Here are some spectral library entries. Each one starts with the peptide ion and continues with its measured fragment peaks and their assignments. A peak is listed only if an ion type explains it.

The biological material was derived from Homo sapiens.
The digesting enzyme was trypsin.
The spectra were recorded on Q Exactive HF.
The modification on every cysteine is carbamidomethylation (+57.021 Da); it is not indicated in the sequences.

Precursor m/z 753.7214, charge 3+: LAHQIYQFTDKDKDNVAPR
```text
110.071:100 = immonium H;
136.076:28 = immonium Y;
175.120:21 = y1;
272.172:18 = y2;
322.188:53 = b3;
450.246:26 = b4;
556.322:40 = y5;
671.345:32 = y6;
692.351:73 = y17 3+;
703.359:25 = y12 2+;
799.441:34 = y7;
848.919:49 = y14 2+;
905.464:42 = y15 2+;
914.473:41 = y8;
960.978:31 = y16-NH3 2+;
969.492:46 = y16 2+;
1042.570:19 = y9;
1258.651:18 = y11
```
Probability: 99%

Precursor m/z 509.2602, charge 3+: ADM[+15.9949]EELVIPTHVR
```text
110.071:13 = immonium H;
175.119:21 = y1;
305.177:26 = y5 2+;
406.128:7 = M[+15.9949]EE internal;
411.248:9 = y3;
512.295:13 = y4;
591.338:7 = y5-H2O;
592.194:9 = b5;
592.327:8 = y5-NH3;
609.347:100 = y5;
641.276:6 = b6-CH4SO;
705.278:11 = b6;
722.437:13 = y6;
821.505:6 = y7
```
Probability: 99%